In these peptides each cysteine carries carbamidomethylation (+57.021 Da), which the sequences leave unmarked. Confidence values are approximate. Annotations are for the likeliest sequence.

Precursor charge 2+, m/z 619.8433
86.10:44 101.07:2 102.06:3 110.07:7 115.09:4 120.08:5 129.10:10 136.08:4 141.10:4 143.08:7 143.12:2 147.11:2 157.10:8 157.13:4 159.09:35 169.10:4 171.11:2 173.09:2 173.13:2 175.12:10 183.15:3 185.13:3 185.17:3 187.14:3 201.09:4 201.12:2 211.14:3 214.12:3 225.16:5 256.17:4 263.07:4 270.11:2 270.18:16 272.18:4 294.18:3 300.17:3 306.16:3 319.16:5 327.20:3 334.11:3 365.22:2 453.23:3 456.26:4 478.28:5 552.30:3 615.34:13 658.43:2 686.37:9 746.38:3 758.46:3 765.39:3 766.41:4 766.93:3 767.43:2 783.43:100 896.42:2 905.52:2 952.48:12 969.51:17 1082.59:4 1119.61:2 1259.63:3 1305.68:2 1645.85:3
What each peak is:
  86.10 imm(L/I)
  110.07 imm(H)
  120.08 imm(F)
  129.10 a2
  141.10 int(PA-CO)
  157.10 b2
  159.09 imm(W)
  169.10 int(PA)
  175.12 y1
  270.18 b3
  272.18 int(LW-CO)
  300.17 int(LW)
  306.16 int(PAH)
  453.23 int(PAHF)
  456.26 b4
  478.28 y4
  552.30 int(PAHFV)
  615.34 y5
  686.37 y6
  766.41 y7-NH3
  783.43 y7
  952.48 y8-NH3
  969.51 y8
  1082.59 y9
First choice: GVLWPAHFVGR (prob. 0.99)
PTMs: none
Calculated monoisotopic mass: 1237.6720 Da
Intensity explained: 73%
Bond coverage: 7 of 10
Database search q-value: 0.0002
Protein match: Kynurenine formamidase (kynB, A0ABY3YT93)
Location: 200-210
Measured neutral mass: 1237.672 Da
Order not fixed by the main ion series: G1-V2, F8-G10

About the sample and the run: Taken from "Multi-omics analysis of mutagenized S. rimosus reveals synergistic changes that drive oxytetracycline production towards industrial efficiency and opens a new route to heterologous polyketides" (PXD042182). The sample derives from Streptomyces rimosus subsp. rimosus. Sample details: material: cells. Protease for the digest: trypsin. Mass spectrometer: Q Exactive HF. The peak lists were processed by MaxQuant, which moves fragments of known charge to their 1+ m/z.